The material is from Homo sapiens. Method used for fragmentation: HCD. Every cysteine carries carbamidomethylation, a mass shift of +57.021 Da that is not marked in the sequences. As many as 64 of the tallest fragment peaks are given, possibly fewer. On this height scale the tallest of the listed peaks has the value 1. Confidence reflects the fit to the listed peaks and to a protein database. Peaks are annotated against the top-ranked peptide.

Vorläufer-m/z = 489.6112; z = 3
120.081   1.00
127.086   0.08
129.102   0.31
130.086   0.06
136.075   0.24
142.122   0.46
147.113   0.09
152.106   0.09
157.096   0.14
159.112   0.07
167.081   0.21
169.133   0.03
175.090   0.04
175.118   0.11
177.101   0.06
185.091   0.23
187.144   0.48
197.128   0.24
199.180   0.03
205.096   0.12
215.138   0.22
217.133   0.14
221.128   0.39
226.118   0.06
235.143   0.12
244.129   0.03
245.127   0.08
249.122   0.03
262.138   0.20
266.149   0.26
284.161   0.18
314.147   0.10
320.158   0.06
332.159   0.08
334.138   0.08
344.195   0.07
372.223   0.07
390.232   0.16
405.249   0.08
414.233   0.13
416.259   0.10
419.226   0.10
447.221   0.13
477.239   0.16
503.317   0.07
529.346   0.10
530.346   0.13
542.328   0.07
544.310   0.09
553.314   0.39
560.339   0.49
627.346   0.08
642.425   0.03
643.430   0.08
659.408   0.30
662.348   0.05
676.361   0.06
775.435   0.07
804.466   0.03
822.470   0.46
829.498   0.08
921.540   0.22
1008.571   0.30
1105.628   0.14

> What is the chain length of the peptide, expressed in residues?
The peptide is 13 residues long.

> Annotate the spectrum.
120.081 = F immonium; 129.102 = y1-H2O; 130.086 = y1-NH3; 136.075 = Y immonium; 147.113 = y1; 157.096 = internal-VG; 167.081 = internal-PS-H2O; 185.091 = internal-PS; 187.144 = a2; 197.128 = b2-H2O; 215.138 = b2; 217.133 = internal-FP-CO; 221.128 = internal-TF-CO; 244.129 = y2-H2O; 245.127 = internal-FP; 249.122 = internal-TF; 262.138 = y2; 266.149 = internal-PSV-H2O; 284.161 = internal-PSV; 314.147 = internal-FPS-H2O; 320.158 = internal-YVG; 332.159 = internal-FPS; 344.195 = b3-H2O; 372.223 = y3-H2O; 390.232 = y3; 414.233 = internal-GLKD; 419.226 = internal-VYVG; 447.221 = internal-PSVY; 503.317 = y4; 542.328 = y5-H2O; 544.310 = y10-H2O²⁺; 553.314 = y10²⁺; 560.339 = y5; 627.346 = b6-H2O; 659.408 = y6; 804.466 = y7-H2O; 822.470 = y7; 921.540 = y8; 1008.571 = y9; 1105.628 = y10

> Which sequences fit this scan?
ITFPSVYVGLKDK (high, 99%)

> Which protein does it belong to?
Tripartite motif-containing protein 16 (TRIM16, O95361), residues 294 to 306.